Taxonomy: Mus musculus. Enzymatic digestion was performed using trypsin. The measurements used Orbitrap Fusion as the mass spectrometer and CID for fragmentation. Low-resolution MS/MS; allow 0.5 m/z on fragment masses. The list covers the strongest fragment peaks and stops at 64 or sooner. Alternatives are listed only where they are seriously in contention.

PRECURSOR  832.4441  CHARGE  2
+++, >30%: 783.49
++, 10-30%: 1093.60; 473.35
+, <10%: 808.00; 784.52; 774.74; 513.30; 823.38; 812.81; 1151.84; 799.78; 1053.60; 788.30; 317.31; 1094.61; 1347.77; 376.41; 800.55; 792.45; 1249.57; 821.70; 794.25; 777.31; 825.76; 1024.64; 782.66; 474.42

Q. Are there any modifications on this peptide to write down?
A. Yes. What should be reported: a TMT 6/10/11-plex tag on the N-terminus, phosphorylation on S9 and a TMT 6/10/11-plex tag on K11.

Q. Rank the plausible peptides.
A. (+229.16)-SPVPSQQAS(+79.97)PK(+229.16), 0.98

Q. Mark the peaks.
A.
783.49  precursor-H3PO4 2+
1093.60  b(9)-H3PO4
473.35  y(2)
513.30  b(3)
823.38  precursor-H2O 2+
1151.84  y(8)
1053.60  y(8)-H3PO4
317.31  b(1)
1094.61  b(9)-H3PO4 M+1
376.41  y(1)
1024.64  b(8)
474.42  y(2) M+1

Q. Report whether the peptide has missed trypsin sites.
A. Missed sites: 0.

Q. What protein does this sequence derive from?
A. Protein piccolo (Pclo, Q9QYX7), residues 617 to 627.